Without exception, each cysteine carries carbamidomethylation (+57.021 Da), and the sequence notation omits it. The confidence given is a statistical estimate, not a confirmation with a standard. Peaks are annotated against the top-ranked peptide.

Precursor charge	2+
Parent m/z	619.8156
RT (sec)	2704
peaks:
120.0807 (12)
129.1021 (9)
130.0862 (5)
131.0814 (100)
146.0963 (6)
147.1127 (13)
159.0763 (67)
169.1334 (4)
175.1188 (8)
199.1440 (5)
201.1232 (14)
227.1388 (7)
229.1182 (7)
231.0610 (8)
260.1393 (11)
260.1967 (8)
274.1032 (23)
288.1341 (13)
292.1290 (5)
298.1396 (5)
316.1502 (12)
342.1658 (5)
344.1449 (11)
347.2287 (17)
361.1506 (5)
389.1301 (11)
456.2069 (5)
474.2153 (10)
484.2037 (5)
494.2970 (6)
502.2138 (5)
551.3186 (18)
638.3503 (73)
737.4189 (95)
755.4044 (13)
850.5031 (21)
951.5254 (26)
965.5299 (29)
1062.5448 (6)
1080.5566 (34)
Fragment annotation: 120.0807 -> immonium F; 129.1021 -> y(1)-H2O; 130.0862 -> y(1)-NH3; 131.0814 -> a(2); 147.1127 -> y(1); 159.0763 -> b(2); 201.1232 -> SL internal; 229.1182 -> N[+0.9840]L internal; 231.0610 -> DN[+0.9840] internal; 260.1967 -> y(2); 274.1032 -> b(3); 292.1290 -> SGF internal; 344.1449 -> DN[+0.9840]L internal; 347.2287 -> y(3); 389.1301 -> b(4); 474.2153 -> a(5); 484.2037 -> b(5)-H2O; 494.2970 -> y(4); 502.2138 -> b(5); 551.3186 -> y(5); 638.3503 -> y(6); 737.4189 -> y(7); 850.5031 -> y(8); 965.5299 -> y(9); 1062.5448 -> y(10)-H2O; 1080.5566 -> y(10)
First choice: SADN[+0.9840]LVSGFSLK, probability 99%
Modified residues: deamidation on N4 | Mass error: -1.9 ppm | Backbone bonds with an ion: 10 of 11 | Protein match: Plasma kallikrein (Klkb1, P26262) | Species: Mus musculus | Observed mass: 1237.617 Da

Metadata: Sample species: Mus musculus. The sample: material: blood plasma. Proteolysis: trypsin. Precursor fragmentation: HCD.